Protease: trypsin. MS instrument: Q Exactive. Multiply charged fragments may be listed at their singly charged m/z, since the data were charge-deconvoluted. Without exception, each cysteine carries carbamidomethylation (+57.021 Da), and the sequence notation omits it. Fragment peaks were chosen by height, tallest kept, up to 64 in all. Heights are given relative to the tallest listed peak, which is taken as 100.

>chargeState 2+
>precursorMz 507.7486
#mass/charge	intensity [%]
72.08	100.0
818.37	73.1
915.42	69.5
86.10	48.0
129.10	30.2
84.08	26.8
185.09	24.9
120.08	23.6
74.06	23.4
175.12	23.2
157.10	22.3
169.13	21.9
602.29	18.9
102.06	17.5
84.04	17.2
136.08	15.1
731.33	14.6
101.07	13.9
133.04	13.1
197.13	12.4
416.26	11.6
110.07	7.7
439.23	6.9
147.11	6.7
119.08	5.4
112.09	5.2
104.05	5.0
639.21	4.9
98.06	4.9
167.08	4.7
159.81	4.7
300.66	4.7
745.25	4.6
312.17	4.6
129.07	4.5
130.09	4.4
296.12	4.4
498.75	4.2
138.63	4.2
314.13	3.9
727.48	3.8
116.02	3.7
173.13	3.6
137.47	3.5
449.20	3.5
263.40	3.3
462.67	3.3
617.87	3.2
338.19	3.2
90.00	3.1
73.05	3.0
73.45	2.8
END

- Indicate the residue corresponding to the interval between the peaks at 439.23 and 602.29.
  Gap: 163.06 | Match: tyrosine (Y) | Residue mass: 163.06

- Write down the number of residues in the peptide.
  8 residues in total.

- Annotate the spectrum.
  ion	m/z
imm V	72.08
imm T	74.06
imm E-H2O	84.04
imm E	102.06
imm R-NH3	112.09
imm Y	136.08
PS-CO internal	157.10
PS-H2O internal	167.08
a(2)	169.13
y(1)	175.12
PS internal	185.09
b(2)	197.13
y(3)	439.23
y(7)-H2O++	449.20
p-H2O++	498.75
y(4)	602.29
y(5)	731.33
y(6)	818.37
y(7)	915.42

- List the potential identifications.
    VPSEYTYR (almost certain, 99%)

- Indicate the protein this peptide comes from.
  GDNF family receptor alpha-2 (GFRA2, O00451), residues 211 to 218.